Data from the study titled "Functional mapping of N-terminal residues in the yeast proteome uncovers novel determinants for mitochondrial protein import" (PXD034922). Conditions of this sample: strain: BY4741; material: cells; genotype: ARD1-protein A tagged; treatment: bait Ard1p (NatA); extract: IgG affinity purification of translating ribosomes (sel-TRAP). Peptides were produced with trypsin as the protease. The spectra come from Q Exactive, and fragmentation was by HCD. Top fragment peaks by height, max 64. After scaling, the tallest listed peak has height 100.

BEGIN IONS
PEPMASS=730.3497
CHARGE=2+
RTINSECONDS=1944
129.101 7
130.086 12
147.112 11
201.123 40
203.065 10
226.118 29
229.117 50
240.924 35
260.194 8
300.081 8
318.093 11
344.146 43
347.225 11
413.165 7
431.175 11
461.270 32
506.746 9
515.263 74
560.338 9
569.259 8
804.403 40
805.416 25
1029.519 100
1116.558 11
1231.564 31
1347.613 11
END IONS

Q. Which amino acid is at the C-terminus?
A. K, that is, lysine.

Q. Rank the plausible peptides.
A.
* IDDSPQDEVNSIK - high, 99%

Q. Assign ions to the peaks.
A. y1-H2O at 129.101; y1-NH3 at 130.086; y1 at 147.112; a2 at 201.123; DS internal at 203.065; PQ internal at 226.118; b2 at 229.117; y2 at 260.194; DDS-H2O internal at 300.081; DDS internal at 318.093; b3 at 344.146; y3 at 347.225; b4-H2O at 413.165; b4 at 431.175; y4 at 461.270; y9-NH3++ at 506.746; y9++ at 515.263; y5 at 560.338; PQDEV internal at 569.259; y7 at 804.403; y9 at 1029.519; y10 at 1116.558; y11 at 1231.564

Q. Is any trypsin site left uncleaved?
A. No.

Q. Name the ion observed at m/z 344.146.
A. Peak m/z 344.146 -> b3: the first 3 residues (IDD), charge 1+.

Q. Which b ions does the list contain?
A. b2, b3 and b4.